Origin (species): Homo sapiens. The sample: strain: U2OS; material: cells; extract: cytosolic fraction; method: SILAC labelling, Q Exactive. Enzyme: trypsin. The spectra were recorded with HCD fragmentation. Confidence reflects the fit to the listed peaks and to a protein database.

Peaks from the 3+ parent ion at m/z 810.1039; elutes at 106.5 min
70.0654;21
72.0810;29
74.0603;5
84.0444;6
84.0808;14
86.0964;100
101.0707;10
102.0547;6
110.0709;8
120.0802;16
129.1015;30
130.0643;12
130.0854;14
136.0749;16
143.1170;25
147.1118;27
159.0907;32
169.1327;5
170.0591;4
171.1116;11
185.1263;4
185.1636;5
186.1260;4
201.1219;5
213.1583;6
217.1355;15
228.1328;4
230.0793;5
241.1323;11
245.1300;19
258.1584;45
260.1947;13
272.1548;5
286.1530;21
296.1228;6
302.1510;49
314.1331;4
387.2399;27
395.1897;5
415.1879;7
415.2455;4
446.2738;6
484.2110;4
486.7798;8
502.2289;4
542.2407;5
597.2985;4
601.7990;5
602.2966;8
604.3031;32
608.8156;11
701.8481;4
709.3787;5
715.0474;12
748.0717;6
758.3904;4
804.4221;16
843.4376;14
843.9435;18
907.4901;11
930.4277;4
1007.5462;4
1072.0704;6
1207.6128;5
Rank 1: WVESLKGILADEDSSRPVWLK - 99%
PTMs: none
Chemical formula: C111H174N28O33
Calculated mass: 2427.2798 Da
Error: +4.1 ppm
Bond coverage: 13 of 20
From protein: Fatty acid synthase (FASN, P49327)
Residues: 1424-1444
Peak assignments: imm P at 70.07; imm V at 72.08; y1²⁺ at 74.06; imm E-H2O at 84.04; imm K-NH3 at 84.08; imm L/I at 86.10; imm E at 102.05; y1-H2O at 129.10; y1-NH3 at 130.09; int GI-CO at 143.12; y1 at 147.11; imm W at 159.09; int GI at 171.11; int LA at 185.13; int SL at 201.12; a2 at 258.16; y2 at 260.19; b2 at 286.15; y3 at 446.27; b4-H2O at 484.21; y8²⁺ at 486.78; b4 at 502.23; b5-H2O at 597.30; y10²⁺ at 608.82; y12²⁺ at 701.85; y19³⁺ at 715.05; y20³⁺ at 748.07; y13²⁺ at 758.39; p-NH3³⁺ at 804.42; y15²⁺ at 843.44; y15²⁺+i at 843.94; y16²⁺ at 907.49; y18²⁺ at 1007.55; y19²⁺ at 1072.07